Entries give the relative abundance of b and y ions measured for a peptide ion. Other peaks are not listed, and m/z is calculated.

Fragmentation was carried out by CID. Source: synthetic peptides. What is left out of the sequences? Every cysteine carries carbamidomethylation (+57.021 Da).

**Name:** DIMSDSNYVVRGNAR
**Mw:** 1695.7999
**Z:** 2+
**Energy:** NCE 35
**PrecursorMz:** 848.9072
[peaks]
791.394=100 "y14++"
568.302=69 "y10++"
417.220=9 "y4"
734.852=8 "y13++"
625.815=4 "y11++"
1280.594=4 "b11"
1522.695=4 "b14"
726.333=3 "b13++"
926.356=3 "b8"
573.322=2 "y5"
669.331=2 "y12++"
763.293=2 "b7"
771.458=2 "y7"
1451.658=2 "b13"
360.199=1 "y3"
524.786=1 "y9++"
649.250=1 "b6"
672.390=1 "y6"
761.851=1 "b14++"
934.522=1 "y8"

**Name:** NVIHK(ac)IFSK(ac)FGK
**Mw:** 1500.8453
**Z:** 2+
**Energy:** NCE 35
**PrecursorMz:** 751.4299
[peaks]
644.874=100 "y10++"
588.332=92 "y9++"
1038.598=80 "y8"
1175.657=79 "y9"
868.493=72 "y7"
634.367=45 "b5"
608.340=31 "y5"
894.520=26 "b7"
1288.741=22 "y10"
1298.726=20 "b10"
351.203=18 "y3"
464.262=17 "b4"
521.308=16 "y4"
1151.657=14 "b9"
755.409=12 "y6"
327.203=8 "b3"
694.408=8 "y11++"
981.552=8 "b8"
1355.747=8 "b11"
649.866=6 "b10++"
519.803=3 "y8++"
576.332=3 "b9++"
378.208=2 "y6++"
214.119=1 "b2"
491.279=1 "b8++"
678.377=1 "b11++"

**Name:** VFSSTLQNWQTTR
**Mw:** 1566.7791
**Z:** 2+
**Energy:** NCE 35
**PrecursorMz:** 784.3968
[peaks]
933.454=100 "y7"
805.395=81 "y6"
1046.538=61 "y8"
1147.585=49 "y9"
505.273=44 "y4"
691.352=39 "y5"
734.863=38 "y12++"
377.214=32 "y3"
661.328=31 "y11++"
1321.650=23 "y11"
763.398=22 "b7"
1234.617=18 "y10"
617.812=17 "y10++"
635.340=17 "b6"
1191.579=14 "b10"
1063.521=13 "b9"
276.167=10 "y2"
403.201=10 "y6++"
334.176=9 "b3"
877.441=9 "b8"
247.144=7 "b2"
522.256=5 "b5"
574.296=5 "y9++"
1292.627=5 "b11"
421.208=3 "b4"
523.773=3 "y8++"
1393.675=3 "b12"

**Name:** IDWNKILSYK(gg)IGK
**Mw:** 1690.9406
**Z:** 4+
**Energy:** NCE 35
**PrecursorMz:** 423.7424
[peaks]
526.959=100 "y12+++"
488.617=47 "y11+++"
317.218=40 "y3"
459.250=34 "b10+++"
204.134=20 "y2"
405.229=20 "y6++"
229.118=12 "b2"
461.771=12 "y7++"
496.945=10 "b11+++"
559.356=8 "y4"
639.382=8 "y10++"
657.336=7 "b5"
770.420=7 "b6"
385.713=6 "b6++"
442.255=6 "b7++"
688.372=5 "b10++"
361.713=4 "y5++"
415.198=4 "b3"
147.113=3 "y1"
345.878=3 "y8+++"
485.771=3 "b8++"
518.313=3 "y8++"
529.241=3 "b4"
722.420=3 "y5"
809.452=3 "y6"
159.113=2 "y3++"
187.124=2 "y4+++"
280.182=2 "y4++"
388.576=2 "y9+++"
515.952=2 "b12+++"
567.303=2 "b9++"
732.422=2 "y11++"
883.504=2 "b7"
329.171=1 "b5++"
582.361=1 "y9++"
922.536=1 "y7"

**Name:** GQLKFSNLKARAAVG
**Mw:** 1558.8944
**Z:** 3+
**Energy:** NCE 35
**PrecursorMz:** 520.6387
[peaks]
444.751=100 "b8++"
631.372=79 "y12++"
687.914=61 "y13++"
567.325=57 "y11++"
544.320=50 "y6"
508.798=46 "b9++"
672.415=20 "y7"
186.087=16 "b2"
775.410=13 "b7"
493.791=12 "y10++"
336.711=11 "y7++"
473.283=10 "y5"
693.404=10 "b13++"
299.171=9 "b3"
742.938=8 "b14++"
888.494=8 "b8"
393.253=6 "y8++"
450.275=5 "y9++"
622.367=5 "b11++"
427.266=4 "b4"
657.886=4 "b12++"
661.367=4 "b6"
785.499=3 "y8"
317.182=2 "y4"
331.187=2 "b6++"
574.335=2 "b5"
175.108=1 "y2"
751.944=1 "y14++"

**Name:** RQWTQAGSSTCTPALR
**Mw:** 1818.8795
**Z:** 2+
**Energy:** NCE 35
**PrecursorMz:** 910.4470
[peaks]
1645.775=100 "b15"
1364.601=90 "b12"
1663.786=71 "y15"
828.411=52 "b7"
1535.727=48 "y14"
456.293=38 "y4"
766.849=38 "b14++"
1049.504=38 "y10"
823.391=33 "b15++"
1120.542=33 "y11"
1248.600=33 "y12"
700.353=29 "b5"
771.390=29 "b6"
992.483=24 "y9"
1002.475=24 "b9"
1263.553=24 "b11"
1349.648=24 "y13"
624.804=19 "y12++"
818.419=19 "y7"
832.396=19 "y15++"
1103.523=19 "b10"
557.341=14 "y5"
560.774=14 "y11++"
632.280=14 "b11++"
1532.691=14 "b14"
471.246=10 "b3"
496.745=10 "y9++"
572.294=10 "b4"
675.328=10 "y13++"
682.804=10 "b12++"
717.371=10 "y6"
905.451=10 "y8"
915.443=10 "b8"
359.240=5 "y3"
458.225=5 "b8++"

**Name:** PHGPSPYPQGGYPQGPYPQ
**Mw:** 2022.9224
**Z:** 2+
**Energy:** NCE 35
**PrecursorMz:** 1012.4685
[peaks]
1238.559=100 "b12"
890.908=95 "b17++"
786.378=76 "y7"
1288.596=33 "y12"
1463.670=31 "b14"
736.341=29 "b7"
1780.808=23 "b17"
939.434=19 "b18++"
561.267=15 "y5"
1520.692=14 "b15"
961.453=13 "b9"
1075.496=9 "b11"
760.849=8 "b15++"
949.441=7 "y8"
1063.484=6 "y10"
1548.712=5 "y14"
504.245=4 "y4"
732.339=4 "b14++"
809.376=4 "b16++"
1335.612=4 "b13"
407.193=3 "y3"
476.225=3 "b5"
1018.474=3 "b10"
1789.818=3 "y17"
689.325=2 "y6"
833.394=2 "b8"
963.942=2 "y18++"
1617.745=1 "b16"

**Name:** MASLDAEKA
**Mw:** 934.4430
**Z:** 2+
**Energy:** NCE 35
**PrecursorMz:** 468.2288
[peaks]
733.373=100 "y7"
804.410=29 "y8"
203.085=28 "b2"
533.257=28 "y5"
423.705=24 "b8++"
646.341=14 "y6"
418.230=13 "y4"
718.308=12 "b7"
290.117=8 "b3"
518.228=6 "b5"
218.150=5 "y2"
403.201=4 "b4"
347.193=3 "y3"
367.190=3 "y7++"
846.403=3 "b8"
402.709=2 "y8++"
589.265=2 "b6"

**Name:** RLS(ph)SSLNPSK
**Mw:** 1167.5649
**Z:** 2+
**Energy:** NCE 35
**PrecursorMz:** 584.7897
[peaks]
331.198=100 "y3"
838.382=99 "b7"
732.389=51 "y7"
270.192=29 "b2"
445.241=27 "y4"
899.387=16 "y8"
558.325=12 "y5"
645.357=11 "y6"
234.145=8 "y2"
1022.467=8 "b9"
724.339=6 "b6"
419.695=5 "b7++"
511.737=5 "b9++"
524.223=5 "b4"
506.739=3 "y9++"
611.255=3 "b5"
468.221=2 "b8++"
1012.471=2 "y9"
437.191=1 "b3"

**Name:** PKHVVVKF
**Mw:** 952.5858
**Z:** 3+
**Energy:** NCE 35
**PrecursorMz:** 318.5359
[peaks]
393.250=100 "y3"
231.645=87 "b4++"
492.318=61 "y4"
394.761=54 "b7++"
296.197=50 "y5++"
226.155=39 "b2"
281.179=39 "b5++"
364.726=39 "y6++"
166.086=38 "y1"
462.282=36 "b4"
428.774=35 "y7++"
363.214=34 "b3"
294.181=21 "y2"
182.111=14 "b3++"
246.663=13 "y4++"
591.386=10 "y5"
561.351=7 "b5"
330.713=6 "b6++"
660.419=6 "b6"
197.128=1 "y3++"

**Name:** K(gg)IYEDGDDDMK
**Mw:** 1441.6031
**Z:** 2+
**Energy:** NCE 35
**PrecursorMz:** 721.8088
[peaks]
1087.388=100 "y9"
924.325=24 "y8"
680.256=23 "y6"
795.283=22 "y7"
1165.464=22 "b9"
356.229=19 "b2"
519.293=19 "b3"
278.153=14 "y2"
763.362=11 "b5"
648.335=10 "b4"
508.207=9 "y4"
935.411=7 "b7"
393.180=5 "y3"
1050.438=5 "b8"
1200.473=5 "y10"
1296.505=5 "b10"
600.740=2 "y10++"
623.234=2 "y5"
820.384=1 "b6"

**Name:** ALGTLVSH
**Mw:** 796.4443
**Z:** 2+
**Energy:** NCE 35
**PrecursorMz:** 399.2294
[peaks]
613.330=100 "y6"
185.128=34 "b2"
343.198=14 "b4"
342.177=12 "y3"
455.261=12 "y4"
456.282=10 "b5"
556.309=6 "y5"
243.109=4 "y2"
363.711=4 "y7++"
242.150=3 "b3"
555.350=3 "b6"
156.077=2 "y1"
307.169=2 "y6++"